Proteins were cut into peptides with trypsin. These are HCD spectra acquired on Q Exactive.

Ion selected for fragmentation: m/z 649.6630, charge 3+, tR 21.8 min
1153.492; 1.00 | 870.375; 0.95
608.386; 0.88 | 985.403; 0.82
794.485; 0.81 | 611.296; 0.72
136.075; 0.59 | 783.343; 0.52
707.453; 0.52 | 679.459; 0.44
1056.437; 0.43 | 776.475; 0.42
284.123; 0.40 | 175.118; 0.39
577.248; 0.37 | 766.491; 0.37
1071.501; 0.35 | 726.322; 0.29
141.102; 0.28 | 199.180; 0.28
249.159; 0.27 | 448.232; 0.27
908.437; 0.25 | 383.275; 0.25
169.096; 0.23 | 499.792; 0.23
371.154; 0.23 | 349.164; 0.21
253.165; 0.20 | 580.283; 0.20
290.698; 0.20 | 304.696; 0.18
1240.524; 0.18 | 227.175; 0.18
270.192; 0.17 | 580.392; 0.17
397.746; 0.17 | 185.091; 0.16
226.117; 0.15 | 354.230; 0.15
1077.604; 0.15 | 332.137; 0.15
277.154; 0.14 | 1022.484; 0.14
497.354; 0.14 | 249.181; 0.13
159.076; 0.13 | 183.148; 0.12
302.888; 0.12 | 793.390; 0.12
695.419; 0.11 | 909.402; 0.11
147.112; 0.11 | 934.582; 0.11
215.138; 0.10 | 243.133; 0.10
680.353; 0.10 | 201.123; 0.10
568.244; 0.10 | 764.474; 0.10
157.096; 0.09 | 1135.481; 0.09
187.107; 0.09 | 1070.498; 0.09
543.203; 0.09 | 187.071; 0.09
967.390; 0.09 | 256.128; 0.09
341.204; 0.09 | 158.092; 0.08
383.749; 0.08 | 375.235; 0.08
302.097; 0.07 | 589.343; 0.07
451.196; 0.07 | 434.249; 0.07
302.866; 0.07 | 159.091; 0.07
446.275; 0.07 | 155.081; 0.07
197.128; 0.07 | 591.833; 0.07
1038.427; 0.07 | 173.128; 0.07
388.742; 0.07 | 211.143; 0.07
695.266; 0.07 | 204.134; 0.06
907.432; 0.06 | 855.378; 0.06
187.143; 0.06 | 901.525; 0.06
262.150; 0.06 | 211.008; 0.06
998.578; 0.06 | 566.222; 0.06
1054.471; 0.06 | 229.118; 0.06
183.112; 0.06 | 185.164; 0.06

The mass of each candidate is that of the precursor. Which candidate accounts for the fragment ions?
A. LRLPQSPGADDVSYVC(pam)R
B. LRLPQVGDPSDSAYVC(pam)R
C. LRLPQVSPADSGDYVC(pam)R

C: LRLPQVSPADSGDYVC(pam)R. Match counts for b and y ions: 9 for A, 12 for B and 22 for C.

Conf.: 90%
Peak assignments: 175.118 [y1], 349.164 [y2], 448.232 [y3], 611.296 [y4], 726.322 [y5], 783.343 [y6], 870.375 [y7], 985.403 [y8], 1056.437 [y9], 1153.492 [y10], 577.248 [y10^2], 1240.524 [y11], 270.192 [b2], 383.275 [b3], 608.386 [b5], 304.696 [b5^2], 707.453 [b6], 354.230 [b6^2], 794.485 [b7], 397.746 [b7^2], 446.275 [b8^2], 1077.604 [b10], 158.092 [y1-NH3], 332.137 [y2-NH3], 967.390 [y8-H2O], 1038.427 [y9-H2O], 1135.481 [y10-H2O], 568.244 [y10-H2O^2], 908.437 [y16-H2O^2], 253.165 [b2-NH3], 776.475 [b7-H2O], 388.742 [b7-H2O^2], 580.392 [a5], 679.459 [a6], 766.491 [a7], 141.102 [PA-CO internal], 157.096 [SP-CO internal], 159.076 [AD-CO internal], 169.096 [PA internal], 183.148 [LP-CO internal], 185.091 [SP internal], 187.071 [AD internal], 187.107 [VS internal], 211.143 [LP internal], 226.117 [PQ internal], 256.128 [SPA internal], 284.123 [PAD internal], 371.154 [SPAD internal], 543.203 [PADSGD internal], 136.075 [Imm-Y]